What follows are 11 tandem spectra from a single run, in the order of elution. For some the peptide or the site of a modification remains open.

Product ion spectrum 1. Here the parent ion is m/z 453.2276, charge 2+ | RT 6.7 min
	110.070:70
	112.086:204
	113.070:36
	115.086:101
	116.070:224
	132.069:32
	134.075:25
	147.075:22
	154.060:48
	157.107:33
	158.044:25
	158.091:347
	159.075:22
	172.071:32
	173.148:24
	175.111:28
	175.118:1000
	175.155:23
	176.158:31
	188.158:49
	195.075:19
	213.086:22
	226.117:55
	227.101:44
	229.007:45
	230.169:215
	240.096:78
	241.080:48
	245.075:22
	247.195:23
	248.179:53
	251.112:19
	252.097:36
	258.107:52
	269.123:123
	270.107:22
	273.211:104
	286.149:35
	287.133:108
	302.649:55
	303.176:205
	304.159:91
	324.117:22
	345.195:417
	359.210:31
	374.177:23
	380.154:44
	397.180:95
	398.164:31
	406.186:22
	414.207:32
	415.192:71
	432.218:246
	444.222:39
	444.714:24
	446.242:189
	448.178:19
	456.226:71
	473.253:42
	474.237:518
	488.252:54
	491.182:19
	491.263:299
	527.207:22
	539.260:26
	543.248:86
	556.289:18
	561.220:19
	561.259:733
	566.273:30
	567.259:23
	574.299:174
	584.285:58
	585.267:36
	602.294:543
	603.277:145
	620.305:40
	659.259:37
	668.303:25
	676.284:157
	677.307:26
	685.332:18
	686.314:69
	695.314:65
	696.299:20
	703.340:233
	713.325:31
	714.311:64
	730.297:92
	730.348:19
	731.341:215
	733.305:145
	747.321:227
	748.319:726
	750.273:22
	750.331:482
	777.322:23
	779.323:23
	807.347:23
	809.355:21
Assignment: unknown
Measured neutral mass: 904.441 Da

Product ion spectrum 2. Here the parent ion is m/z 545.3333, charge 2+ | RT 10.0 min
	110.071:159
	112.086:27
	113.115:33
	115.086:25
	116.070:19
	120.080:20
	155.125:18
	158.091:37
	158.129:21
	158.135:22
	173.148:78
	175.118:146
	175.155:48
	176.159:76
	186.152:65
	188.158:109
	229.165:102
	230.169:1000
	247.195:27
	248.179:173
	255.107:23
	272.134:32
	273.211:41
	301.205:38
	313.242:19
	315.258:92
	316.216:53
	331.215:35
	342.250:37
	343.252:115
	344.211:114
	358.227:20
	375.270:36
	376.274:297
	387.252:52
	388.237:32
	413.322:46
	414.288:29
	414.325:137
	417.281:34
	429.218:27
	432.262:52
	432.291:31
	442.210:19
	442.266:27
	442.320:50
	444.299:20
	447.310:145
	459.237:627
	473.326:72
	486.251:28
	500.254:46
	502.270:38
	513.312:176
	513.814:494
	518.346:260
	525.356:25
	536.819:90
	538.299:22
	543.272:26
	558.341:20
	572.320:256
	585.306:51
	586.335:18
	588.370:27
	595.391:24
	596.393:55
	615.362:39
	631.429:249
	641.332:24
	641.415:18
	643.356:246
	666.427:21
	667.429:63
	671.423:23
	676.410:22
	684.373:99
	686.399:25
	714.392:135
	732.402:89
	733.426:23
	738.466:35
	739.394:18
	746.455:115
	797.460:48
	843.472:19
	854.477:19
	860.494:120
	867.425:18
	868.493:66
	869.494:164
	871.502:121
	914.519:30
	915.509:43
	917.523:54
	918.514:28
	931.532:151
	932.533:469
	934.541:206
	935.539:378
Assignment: none found
Measured neutral mass: 1088.652 Da

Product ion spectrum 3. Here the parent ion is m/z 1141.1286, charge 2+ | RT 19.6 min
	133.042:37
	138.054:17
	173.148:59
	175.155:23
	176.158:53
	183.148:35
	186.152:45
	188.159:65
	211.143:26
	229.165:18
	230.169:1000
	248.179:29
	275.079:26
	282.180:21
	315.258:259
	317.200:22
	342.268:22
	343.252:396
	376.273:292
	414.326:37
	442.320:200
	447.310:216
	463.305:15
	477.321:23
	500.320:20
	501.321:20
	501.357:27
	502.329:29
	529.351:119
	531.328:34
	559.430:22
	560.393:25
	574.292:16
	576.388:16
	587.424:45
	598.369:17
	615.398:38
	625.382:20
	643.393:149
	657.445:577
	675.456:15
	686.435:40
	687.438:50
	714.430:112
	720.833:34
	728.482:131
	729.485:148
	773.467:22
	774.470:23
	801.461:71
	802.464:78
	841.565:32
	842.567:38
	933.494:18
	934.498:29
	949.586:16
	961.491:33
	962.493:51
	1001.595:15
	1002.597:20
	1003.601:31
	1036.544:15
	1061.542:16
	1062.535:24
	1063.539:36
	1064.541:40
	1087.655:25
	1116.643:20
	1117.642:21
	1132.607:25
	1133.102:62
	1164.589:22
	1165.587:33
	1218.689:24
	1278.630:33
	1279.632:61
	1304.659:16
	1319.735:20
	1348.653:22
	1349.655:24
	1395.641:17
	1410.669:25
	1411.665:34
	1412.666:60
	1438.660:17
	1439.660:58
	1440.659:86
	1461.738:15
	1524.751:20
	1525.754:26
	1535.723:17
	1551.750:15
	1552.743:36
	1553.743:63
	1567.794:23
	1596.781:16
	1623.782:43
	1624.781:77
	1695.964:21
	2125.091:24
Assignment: (+229.16)-SITIANQTNC(+57.02)PLYVTK(+229.16) (doubtful)
Measured neutral mass: 2280.243 Da
Matched peaks:
immonium C(cam)	133.04
tag ion	230.17
b1	317.20
y1	376.27
y2	477.32
b3	531.33
y3	576.39
y6	949.59
parent-NH3 2+	1132.61
parent-NH3 2+ isotope	1133.10

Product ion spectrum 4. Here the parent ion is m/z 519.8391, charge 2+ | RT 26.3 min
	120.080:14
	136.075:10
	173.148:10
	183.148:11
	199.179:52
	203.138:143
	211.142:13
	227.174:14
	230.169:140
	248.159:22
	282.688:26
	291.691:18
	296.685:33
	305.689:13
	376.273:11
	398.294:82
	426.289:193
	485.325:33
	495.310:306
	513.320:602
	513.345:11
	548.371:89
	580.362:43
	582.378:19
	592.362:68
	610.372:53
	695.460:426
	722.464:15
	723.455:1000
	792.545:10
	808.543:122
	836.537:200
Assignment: no peptide assigned
Measured neutral mass: 1037.664 Da

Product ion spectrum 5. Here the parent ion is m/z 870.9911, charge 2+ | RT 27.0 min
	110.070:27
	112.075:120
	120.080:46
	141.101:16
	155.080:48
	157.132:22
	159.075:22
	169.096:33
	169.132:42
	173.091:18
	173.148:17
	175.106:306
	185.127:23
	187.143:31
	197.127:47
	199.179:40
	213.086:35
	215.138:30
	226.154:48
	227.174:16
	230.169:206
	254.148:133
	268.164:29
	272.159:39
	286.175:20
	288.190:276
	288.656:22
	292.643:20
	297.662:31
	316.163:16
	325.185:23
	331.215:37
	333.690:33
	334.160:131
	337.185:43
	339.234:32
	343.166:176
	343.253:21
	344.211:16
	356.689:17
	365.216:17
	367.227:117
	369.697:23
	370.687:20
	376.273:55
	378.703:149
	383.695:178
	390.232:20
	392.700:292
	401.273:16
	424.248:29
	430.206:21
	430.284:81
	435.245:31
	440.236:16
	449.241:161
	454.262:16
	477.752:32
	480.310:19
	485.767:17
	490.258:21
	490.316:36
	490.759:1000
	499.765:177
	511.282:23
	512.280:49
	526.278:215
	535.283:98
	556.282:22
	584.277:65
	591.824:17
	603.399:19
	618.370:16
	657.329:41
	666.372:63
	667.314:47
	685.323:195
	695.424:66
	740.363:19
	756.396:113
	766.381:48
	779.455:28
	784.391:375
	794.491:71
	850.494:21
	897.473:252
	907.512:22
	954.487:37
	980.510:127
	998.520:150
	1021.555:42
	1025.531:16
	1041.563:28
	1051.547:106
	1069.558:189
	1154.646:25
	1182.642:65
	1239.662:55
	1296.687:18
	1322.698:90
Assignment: unidentified
Measured neutral mass: 1739.968 Da

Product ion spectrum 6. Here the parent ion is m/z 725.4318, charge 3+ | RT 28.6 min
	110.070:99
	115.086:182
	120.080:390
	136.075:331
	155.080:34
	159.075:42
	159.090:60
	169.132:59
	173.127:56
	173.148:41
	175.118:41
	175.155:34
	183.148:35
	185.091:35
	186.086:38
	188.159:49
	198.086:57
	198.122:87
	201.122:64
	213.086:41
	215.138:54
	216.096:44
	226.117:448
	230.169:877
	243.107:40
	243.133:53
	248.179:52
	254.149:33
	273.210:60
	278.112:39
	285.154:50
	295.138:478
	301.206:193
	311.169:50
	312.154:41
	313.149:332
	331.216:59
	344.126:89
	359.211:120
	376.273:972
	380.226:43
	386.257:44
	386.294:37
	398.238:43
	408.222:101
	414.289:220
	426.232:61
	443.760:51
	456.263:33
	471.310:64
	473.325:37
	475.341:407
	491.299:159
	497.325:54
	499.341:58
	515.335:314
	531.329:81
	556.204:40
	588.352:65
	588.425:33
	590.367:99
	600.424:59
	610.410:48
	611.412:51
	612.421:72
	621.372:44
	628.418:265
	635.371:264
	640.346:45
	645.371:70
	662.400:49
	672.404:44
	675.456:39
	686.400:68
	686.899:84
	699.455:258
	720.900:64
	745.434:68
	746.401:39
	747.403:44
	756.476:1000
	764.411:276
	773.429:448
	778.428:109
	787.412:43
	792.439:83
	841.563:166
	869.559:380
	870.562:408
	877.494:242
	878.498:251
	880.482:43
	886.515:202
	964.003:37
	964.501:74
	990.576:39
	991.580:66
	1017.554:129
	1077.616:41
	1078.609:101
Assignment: no peptide assigned
Measured neutral mass: 2173.274 Da

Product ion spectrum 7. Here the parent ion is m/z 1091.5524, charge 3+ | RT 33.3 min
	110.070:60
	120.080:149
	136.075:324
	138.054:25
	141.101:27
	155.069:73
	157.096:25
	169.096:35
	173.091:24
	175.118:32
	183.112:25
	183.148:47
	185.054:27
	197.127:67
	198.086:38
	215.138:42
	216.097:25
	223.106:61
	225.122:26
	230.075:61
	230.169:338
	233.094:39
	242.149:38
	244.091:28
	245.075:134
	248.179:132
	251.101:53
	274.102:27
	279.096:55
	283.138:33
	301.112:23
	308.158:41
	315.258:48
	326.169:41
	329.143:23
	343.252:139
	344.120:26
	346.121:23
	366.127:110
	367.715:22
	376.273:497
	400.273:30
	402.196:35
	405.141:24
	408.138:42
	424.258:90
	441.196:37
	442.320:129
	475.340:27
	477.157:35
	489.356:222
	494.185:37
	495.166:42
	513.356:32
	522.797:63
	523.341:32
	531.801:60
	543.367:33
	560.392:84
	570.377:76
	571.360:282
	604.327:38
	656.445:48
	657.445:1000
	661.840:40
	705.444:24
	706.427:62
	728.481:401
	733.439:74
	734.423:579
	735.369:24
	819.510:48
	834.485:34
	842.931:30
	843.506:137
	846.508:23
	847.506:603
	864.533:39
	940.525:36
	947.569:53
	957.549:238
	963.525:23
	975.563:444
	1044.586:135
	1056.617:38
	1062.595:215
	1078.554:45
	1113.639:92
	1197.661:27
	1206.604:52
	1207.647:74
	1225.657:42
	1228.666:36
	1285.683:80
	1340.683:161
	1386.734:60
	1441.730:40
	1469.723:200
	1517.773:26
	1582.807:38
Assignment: unassigned
Measured neutral mass: 3271.635 Da

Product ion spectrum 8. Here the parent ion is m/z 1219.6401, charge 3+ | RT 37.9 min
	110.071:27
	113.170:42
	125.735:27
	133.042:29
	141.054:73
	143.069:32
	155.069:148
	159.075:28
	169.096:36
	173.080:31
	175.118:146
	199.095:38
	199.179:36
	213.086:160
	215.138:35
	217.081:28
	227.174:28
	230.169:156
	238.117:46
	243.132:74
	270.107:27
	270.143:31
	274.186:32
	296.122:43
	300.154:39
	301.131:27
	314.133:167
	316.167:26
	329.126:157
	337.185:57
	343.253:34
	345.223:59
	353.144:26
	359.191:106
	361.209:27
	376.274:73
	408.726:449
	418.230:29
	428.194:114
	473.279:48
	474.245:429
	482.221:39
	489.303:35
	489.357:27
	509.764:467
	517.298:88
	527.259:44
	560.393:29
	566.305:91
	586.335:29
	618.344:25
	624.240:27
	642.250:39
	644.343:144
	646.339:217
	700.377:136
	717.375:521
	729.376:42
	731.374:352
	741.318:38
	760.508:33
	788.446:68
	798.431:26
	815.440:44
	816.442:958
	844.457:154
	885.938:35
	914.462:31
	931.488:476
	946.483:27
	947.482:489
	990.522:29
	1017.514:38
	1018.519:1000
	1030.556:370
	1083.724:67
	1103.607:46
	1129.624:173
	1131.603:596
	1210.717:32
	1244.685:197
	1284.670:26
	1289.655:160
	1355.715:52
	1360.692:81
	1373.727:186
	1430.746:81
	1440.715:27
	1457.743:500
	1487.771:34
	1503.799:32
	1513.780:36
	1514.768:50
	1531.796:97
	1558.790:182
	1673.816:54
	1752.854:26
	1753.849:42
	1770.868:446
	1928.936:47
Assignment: unassigned
Measured neutral mass: 3655.898 Da

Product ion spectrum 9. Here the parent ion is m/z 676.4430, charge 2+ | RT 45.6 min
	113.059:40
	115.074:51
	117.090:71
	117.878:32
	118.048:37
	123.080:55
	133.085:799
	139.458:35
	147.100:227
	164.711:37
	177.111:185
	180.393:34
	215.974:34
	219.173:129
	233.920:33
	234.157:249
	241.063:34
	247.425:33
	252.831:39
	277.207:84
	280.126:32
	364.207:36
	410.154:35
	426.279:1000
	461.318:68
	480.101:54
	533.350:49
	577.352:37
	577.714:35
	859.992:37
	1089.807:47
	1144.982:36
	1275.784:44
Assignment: not identified
Measured neutral mass: 1350.871 Da

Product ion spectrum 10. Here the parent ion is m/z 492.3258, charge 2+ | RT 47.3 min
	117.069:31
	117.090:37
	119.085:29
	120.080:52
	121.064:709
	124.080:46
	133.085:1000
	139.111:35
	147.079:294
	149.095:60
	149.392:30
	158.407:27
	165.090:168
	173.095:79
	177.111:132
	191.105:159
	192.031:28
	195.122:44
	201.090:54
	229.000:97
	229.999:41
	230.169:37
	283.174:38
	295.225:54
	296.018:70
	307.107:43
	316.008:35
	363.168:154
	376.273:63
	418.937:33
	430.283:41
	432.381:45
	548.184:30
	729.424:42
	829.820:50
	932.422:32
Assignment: unidentified
Measured neutral mass: 982.637 Da

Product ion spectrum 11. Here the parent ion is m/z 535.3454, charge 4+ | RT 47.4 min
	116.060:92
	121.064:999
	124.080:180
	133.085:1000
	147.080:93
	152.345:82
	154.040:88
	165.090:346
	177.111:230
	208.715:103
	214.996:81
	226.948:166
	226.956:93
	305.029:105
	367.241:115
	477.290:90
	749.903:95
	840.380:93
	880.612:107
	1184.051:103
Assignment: unassigned
Measured neutral mass: 2137.352 Da

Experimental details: Enzyme used for proteolysis: trypsin. Fragmented using HCD.